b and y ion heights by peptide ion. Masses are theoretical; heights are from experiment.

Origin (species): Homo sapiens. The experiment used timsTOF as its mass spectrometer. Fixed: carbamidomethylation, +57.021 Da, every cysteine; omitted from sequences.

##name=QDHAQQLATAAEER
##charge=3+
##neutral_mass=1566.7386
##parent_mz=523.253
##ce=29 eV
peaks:
{290.6273, 15} = b5^2
{304.1616, 54} = y2
{354.6566, 33} = b6^2
{411.1987, 22} = b7^2
{433.2041, 14} = y3
{452.1888, 53} = b4
{504.2412, 100} = y4
{575.2784, 68} = y5
{580.2474, 66} = b5
{676.3260, 12} = y6
{708.3060, 22} = b6
{747.3632, 77} = y7
{821.3900, 27} = b7
{860.4472, 8} = y8
{892.4272, 8} = b8
$$$$

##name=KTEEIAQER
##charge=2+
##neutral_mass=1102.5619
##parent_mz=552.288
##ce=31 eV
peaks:
{230.1499, 75} = b2
{359.1925, 67} = b3
{432.2201, 42} = y3
{488.2351, 20} = b4
{503.2572, 62} = y4
{616.3413, 38} = y5
{745.3839, 65} = y6
{800.4149, 65} = b7
{874.4265, 55} = y7
{975.4742, 100} = y8
$$$$

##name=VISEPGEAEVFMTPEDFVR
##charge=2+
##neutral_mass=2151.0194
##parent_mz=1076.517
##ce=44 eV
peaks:
{421.2558, 73} = y3
{429.2344, 36} = b4
{526.2871, 58} = b5
{583.3086, 45} = b6
{712.3512, 78} = b7
{762.3781, 100} = y6
{783.3883, 80} = b8
{863.4258, 89} = y7
{912.4309, 61} = b9
{994.4662, 37} = y8
{1011.4993, 44} = b10
{1141.5347, 54} = y9
{1158.5677, 66} = b11
{1240.6030, 27} = y10
{1289.6083, 52} = b12
{1369.6456, 69} = y11
{1390.6559, 27} = b13
{1440.6827, 22} = y12
$$$$

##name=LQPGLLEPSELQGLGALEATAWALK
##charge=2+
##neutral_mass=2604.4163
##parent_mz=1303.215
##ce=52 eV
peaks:
{396.2242, 67} = b4
{509.3082, 35} = b5
{517.3133, 69} = y4
{588.3504, 91} = y5
{622.3923, 42} = b6
{751.4349, 55} = b7
{889.4778, 29} = y8
{935.5197, 50} = b9
{1130.6205, 21} = y11
{1177.6464, 36} = b11
{1305.7048, 100} = b12
{1475.8104, 63} = b14
$$$$

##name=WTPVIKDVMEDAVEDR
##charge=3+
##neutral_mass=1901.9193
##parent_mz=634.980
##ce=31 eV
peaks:
{288.1343, 48} = b2
{290.1459, 45} = y2
{419.1885, 31} = y3
{482.7057, 12} = y8^2
{518.2569, 45} = y4
{589.2940, 41} = y5
{600.3101, 28} = b10^2
{653.8008, 58} = y11^2
{704.3210, 50} = y6
{710.3428, 32} = y12^2
{759.8771, 34} = y13^2
{808.4034, 100} = y14^2
{833.3635, 23} = y7
{840.4614, 24} = b7
{858.9273, 26} = y15^2
{964.4041, 31} = y8
{1063.4724, 19} = y9
{1178.4994, 26} = y10
{1306.5944, 31} = y11
$$$$

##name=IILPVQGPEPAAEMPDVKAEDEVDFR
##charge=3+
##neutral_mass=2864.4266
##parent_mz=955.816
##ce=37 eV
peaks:
{227.1754, 43} = b2
{322.1874, 40} = y2
{340.2595, 50} = b3
{536.3807, 100} = b5
{604.3013, 53} = y10^2
{664.4392, 44} = b6
{710.3412, 87} = y12^2
{1044.6088, 25} = b10
{1072.9939, 53} = y19^2
{1101.5046, 53} = y20^2
{1108.5270, 68} = y9
{1165.5339, 64} = y21^2
{1263.5945, 51} = y23^2
$$$$

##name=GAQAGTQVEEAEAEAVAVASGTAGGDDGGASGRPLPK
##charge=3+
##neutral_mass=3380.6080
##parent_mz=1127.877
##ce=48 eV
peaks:
{328.1616, 81} = b4
{385.1830, 63} = b5
{486.2307, 100} = b6
{614.2892, 50} = b7
{713.3577, 37} = b8
{1226.6124, 29} = y13
{1335.1361, 37} = y29^2
$$$$

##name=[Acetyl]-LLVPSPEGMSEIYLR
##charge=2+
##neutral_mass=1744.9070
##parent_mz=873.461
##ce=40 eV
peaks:
{269.1860, 99} = b2
{368.2544, 93} = b3
{451.2664, 29} = y3
{564.3504, 47} = y4
{693.3930, 54} = y5
{780.4250, 78} = y6
{835.4560, 100} = b8
{968.4870, 61} = y8
{1097.5295, 80} = y9
{1194.5823, 63} = y10
{1281.6144, 33} = y11
{1378.6671, 43} = y12
{1477.7356, 33} = y13
$$$$

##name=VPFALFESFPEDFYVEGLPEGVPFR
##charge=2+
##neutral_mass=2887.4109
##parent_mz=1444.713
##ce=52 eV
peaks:
{419.2401, 76} = y3
{675.3865, 95} = b6
{801.4254, 100} = y7
{891.4611, 48} = b8
{1038.5295, 58} = b9
{1100.5735, 47} = y10
$$$$

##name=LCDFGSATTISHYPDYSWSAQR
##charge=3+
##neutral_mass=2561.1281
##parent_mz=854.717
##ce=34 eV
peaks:
{274.1220, 33} = b2
{389.1489, 41} = b3
{461.2467, 55} = y4
{536.2173, 28} = b4
{593.2388, 38} = b5
{636.7858, 48} = y10^2
{645.7928, 26} = b12^2
{647.3260, 64} = y5
{680.2708, 15} = b6
{727.3245, 100} = b13^2
{734.3580, 47} = y6
{751.3079, 35} = b7
{852.3557, 55} = b8
{855.8972, 66} = y14^2
{906.4210, 47} = y15^2
{941.9396, 58} = y16^2
{985.4556, 47} = y17^2
{1013.9663, 78} = y18^2
{1066.4874, 19} = b10
{1087.5005, 37} = y19^2
{1109.5011, 66} = y9
{1130.4862, 38} = b20^2
{1145.0140, 37} = y20^2
{1225.0293, 69} = y21^2
{1272.5643, 30} = y10
$$$$

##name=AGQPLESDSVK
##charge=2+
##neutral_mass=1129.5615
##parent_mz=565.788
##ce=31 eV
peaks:
{257.1244, 16} = b3
{333.2133, 31} = y3
{354.1772, 14} = b4
{448.2402, 25} = y4
{535.2722, 40} = y5
{596.3038, 33} = b6
{664.3148, 32} = y6
{683.3359, 19} = b7
{777.3989, 39} = y7
{874.4517, 100} = y8
{885.3948, 15} = b9
{984.4633, 27} = b10
{1059.5317, 25} = y10
$$$$

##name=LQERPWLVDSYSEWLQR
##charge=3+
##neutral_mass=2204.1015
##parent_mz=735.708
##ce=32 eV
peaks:
{303.1775, 31} = y2
{371.1925, 50} = b3
{405.7165, 61} = b6^2
{409.7114, 36} = y6^2
{416.2616, 67} = y3
{462.2585, 43} = b7^2
{491.2431, 46} = y7^2
{511.7927, 78} = b8^2
{527.2936, 34} = b4
{534.7591, 57} = y8^2
{569.3062, 62} = b9^2
{602.3409, 68} = y4
{612.8222, 90} = b10^2
{624.3464, 27} = b5
{641.8068, 60} = y10^2
{694.3539, 28} = b11^2
{698.3488, 51} = y11^2
{731.3835, 100} = y5
{737.8699, 58} = b12^2
{802.3912, 17} = b13^2
{810.4257, 23} = b6
{818.4155, 91} = y6
{839.9149, 71} = y13^2
{917.9654, 35} = y14^2
{923.5098, 23} = b7
{951.9729, 48} = b15^2
{981.4789, 36} = y7
{982.4867, 30} = y15^2
{1016.0021, 51} = b16^2
{1022.5782, 49} = b8
{1046.5160, 15} = y16^2
{1068.5109, 44} = y8
{1137.6051, 36} = b9
{1183.5378, 51} = y9
{1224.6372, 63} = b10
{1282.6062, 19} = y10
{1387.7004, 23} = b11
{1603.7751, 28} = b13
$$$$